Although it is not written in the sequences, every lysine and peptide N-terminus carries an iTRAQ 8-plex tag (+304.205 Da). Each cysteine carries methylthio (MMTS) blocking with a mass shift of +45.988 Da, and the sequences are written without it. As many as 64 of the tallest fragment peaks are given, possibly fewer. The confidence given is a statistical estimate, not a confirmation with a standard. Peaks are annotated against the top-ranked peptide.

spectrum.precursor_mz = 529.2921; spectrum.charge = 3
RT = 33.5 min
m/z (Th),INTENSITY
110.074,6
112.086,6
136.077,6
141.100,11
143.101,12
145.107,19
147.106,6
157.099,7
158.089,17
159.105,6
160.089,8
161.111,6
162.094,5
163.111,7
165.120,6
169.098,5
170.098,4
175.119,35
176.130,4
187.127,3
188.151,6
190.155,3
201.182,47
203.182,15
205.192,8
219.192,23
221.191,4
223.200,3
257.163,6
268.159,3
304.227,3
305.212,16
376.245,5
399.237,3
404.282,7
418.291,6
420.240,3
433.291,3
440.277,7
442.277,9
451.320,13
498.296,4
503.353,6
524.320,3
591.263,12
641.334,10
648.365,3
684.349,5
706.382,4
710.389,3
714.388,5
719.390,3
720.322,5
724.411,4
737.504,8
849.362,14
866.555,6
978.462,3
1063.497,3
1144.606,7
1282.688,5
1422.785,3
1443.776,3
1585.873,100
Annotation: 175.119 -> y1 +R; 442.277 -> y4 +PAV; 591.263 -> y5 +C; 720.322 -> y6 +E; 849.362 -> y7 +E; 737.504 -> b1 +K; 866.555 -> b2 +E; 498.296 -> b3^2 +E; 1144.606 -> b4 +C; 706.382 -> b7^2 +PAV; 257.163 -> y2-NH3; 1585.873 -> p; 112.086 -> R-NH3 immonium; 305.212 -> whole tag
Top hit: KEECPAVR 0.99
Modifications: only the fixed ones | Calculated mass: 1584.8577 Da | Precursor mass error: -2.1 ppm | Share of listed intensity explained: 39% | Backbone bonds with an ion: 5 of 7 | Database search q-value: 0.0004 | Protein: Protein disulfide-isomerase (P4HB, P07237) | Neutral mass: 1584.854 Da | Residues the ladder does not order: P5-V7

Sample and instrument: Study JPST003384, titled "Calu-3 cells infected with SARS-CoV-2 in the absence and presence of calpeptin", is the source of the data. Source species: Homo sapiens. Conditions of this sample: strain: Calu-3; material: cells. Proteolysis was carried out with trypsin. Instrument used: TripleTOF 5600.